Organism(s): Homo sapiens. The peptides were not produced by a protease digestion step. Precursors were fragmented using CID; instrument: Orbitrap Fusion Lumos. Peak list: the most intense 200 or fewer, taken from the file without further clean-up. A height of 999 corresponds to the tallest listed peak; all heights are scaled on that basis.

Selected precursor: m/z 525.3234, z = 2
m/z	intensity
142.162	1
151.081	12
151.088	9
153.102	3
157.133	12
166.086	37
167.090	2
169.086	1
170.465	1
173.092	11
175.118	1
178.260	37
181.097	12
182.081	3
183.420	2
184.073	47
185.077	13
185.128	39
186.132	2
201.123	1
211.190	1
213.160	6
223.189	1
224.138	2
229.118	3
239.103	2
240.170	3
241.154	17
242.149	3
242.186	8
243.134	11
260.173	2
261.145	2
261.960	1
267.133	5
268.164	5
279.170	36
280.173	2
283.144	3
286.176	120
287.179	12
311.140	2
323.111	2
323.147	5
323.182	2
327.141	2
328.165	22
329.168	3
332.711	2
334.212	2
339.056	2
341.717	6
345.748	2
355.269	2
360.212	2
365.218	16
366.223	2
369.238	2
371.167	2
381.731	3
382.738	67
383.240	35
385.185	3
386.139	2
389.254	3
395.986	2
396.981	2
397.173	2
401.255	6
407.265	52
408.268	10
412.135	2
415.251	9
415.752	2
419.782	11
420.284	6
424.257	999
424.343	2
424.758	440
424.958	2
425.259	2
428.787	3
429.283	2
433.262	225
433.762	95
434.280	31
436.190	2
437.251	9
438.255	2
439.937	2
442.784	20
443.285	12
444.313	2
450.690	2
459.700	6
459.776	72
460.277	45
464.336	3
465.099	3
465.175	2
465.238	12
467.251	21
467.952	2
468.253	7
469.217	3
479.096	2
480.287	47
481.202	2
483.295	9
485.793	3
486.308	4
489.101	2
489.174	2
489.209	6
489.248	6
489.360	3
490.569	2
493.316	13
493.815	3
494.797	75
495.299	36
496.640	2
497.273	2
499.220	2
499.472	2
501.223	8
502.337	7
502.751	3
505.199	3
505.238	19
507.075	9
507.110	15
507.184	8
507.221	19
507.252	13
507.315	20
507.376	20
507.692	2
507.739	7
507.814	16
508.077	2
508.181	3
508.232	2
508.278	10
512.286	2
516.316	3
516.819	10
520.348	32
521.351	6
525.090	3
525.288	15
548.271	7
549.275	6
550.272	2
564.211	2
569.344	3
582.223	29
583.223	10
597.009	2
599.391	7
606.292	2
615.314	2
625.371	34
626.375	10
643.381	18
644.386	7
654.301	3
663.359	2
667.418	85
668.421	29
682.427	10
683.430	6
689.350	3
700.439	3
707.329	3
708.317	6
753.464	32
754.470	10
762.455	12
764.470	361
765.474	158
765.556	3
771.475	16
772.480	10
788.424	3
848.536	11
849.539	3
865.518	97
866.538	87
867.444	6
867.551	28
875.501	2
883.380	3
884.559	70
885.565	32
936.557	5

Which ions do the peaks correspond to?
ion	m/z
a2	157.133
y1	166.086
y1 iso1	167.090
int(AT)	173.092
b2	185.128
b2 iso1	186.132
int(IK)	242.186
b3-H2O	268.164
y2	279.170
y2 iso1	280.173
b3	286.176
b3 iso1	287.179
y5^2+	334.212
int(IKL)	355.269
b4-H2O	365.218
b4-H2O iso1	366.223
y6^2+	382.738
y6^2+ iso1	383.240
y3-H2O	389.254
y3	407.265
y3 iso1	408.268
y7-H2O^2+	424.257
y7-H2O^2+ iso1	424.758
y7-H2O^2+ iso2	425.259
y7^2+	433.262
y7^2+ iso1	433.762
b8^2+	442.784
b8^2+ iso1	443.285
y8-H2O^2+	459.776
y8-H2O^2+ iso1	460.277
int(PFIK)	486.308
y4-H2O	502.337
b5-H2O	512.286
parent-H2O^2+	516.316
y4	520.348
y4 iso1	521.351
int(PFIKL)	599.391
b6-H2O	625.371
b6-H2O iso1	626.375
b6	643.381
b6 iso1	644.386
y5	667.418
y5 iso1	668.421
b7-H2O	753.464
b7-H2O iso1	754.470
y6	764.470
y6 iso1	765.474
b7	771.475
b7 iso1	772.480
y7	865.518
b8	884.559
b8 iso1	885.565
y8	936.557

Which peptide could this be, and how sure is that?
IATPFIKLF (99%)